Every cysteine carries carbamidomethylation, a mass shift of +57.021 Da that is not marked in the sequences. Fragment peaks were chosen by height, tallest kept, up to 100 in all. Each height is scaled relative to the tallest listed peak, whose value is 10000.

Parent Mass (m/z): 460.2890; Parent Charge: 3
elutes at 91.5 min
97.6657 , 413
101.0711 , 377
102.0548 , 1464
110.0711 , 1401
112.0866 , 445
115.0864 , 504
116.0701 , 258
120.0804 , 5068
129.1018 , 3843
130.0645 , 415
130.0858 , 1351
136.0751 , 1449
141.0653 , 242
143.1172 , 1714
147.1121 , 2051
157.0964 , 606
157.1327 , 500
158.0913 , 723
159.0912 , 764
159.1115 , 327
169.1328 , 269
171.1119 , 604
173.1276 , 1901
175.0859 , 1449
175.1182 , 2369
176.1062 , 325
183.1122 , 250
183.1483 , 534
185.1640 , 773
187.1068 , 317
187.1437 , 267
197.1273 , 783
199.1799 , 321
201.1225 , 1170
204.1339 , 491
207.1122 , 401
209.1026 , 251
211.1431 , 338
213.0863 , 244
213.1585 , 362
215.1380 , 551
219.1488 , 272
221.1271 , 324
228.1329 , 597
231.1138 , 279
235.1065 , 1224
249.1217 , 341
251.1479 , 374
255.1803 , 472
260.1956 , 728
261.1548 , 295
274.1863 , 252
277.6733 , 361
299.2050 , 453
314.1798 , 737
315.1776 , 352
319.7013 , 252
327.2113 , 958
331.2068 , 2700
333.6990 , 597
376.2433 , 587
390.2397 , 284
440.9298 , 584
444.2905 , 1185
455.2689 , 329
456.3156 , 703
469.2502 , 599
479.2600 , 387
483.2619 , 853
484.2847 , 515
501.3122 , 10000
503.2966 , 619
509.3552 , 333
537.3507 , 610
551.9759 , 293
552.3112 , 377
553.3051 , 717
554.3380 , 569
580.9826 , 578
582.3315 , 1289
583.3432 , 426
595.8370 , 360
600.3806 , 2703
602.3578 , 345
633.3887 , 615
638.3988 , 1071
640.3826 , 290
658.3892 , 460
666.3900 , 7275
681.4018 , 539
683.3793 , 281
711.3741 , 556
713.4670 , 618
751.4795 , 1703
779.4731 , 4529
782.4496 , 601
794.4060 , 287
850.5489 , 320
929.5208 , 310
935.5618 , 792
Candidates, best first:
  IGRPLELVGIGVR: high
Molecular formula: C62H111N19O16
Theoretical neutral mass: 1377.8456 Da
Mass error: -0.3 ppm
Cleavages seen: 11 of 12
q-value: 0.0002
Measured neutral mass: 1377.845 Da
Peak assignments:
- y1, 175.12
- y2, 274.19
- y3, 331.21
- y4, 444.29
- y5, 501.31
- y6, 600.38
- y7, 713.47
- y12 2+, 633.39
- b2, 171.11
- b3, 327.21
- b5, 537.35
- b6, 666.39
- b6 2+, 333.70
- b7, 779.47
- b7 2+, 390.24
- b9, 935.56
- y1-NH3, 158.09
- y3-NH3, 314.18
- y5-NH3, 484.28
- a2, 143.12
- a5, 509.36
- a6, 638.40
- a7, 751.48
- internal-VG-CO, 129.10
- internal-VG, 157.10
- internal-PL-CO, 183.15
- internal-LV-CO, 185.16
- internal-PL, 211.14
- internal-LV, 213.16
- internal-GIG, 228.13
- Imm-E, 102.05
- Imm-R-NH3, 112.09
Likely also present: TGRPAVETVFTVLHAGGK [z=4] - y1 147.11, y2 204.13, y3 261.15, b3 315.18, y5 469.25, b5 483.26, b6 582.33, y7 681.40, b7 711.37, y8 782.45, y9 929.52

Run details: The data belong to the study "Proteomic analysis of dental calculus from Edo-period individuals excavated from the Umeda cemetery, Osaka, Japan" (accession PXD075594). Sample details: organism: Homo sapiens; material: dental calculus (archaeological). Enzyme used for proteolysis: trypsin. The spectra come from Q Exactive Plus, and fragmentation was by HCD.